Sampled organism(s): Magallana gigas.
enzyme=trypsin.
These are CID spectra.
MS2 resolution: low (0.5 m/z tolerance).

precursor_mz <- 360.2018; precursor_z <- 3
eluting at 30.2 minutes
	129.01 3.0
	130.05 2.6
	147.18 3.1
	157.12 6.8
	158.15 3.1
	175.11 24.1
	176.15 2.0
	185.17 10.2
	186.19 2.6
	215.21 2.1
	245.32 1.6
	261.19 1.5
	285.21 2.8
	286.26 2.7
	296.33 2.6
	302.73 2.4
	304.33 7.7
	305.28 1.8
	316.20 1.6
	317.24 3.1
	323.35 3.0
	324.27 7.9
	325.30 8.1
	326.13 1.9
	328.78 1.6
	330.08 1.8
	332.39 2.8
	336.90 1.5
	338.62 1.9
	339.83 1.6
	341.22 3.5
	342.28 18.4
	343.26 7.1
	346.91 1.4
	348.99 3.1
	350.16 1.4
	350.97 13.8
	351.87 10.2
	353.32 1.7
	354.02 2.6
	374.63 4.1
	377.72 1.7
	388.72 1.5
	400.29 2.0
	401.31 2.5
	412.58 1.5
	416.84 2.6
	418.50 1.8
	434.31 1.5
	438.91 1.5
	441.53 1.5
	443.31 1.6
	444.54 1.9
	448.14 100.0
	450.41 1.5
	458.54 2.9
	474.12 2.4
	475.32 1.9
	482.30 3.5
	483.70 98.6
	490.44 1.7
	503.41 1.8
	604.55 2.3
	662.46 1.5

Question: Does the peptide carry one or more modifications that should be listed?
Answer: No, nothing to report.

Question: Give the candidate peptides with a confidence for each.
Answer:
* IAAKDYIER - 99%

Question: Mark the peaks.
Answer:
175.11: y1+
185.17: b2+
304.33: y2+
400.29: y3-NH3+
448.14: y7++
483.70: y8++

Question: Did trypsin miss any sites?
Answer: Count: 1. Location: after K4.

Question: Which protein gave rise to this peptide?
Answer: UDP-glucose:glycoprotein glucosyltransferase 1 (A0A8W8IXA6), residues 607 to 615 (other genes whose proteins hold it: 1).

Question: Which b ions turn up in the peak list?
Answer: b2.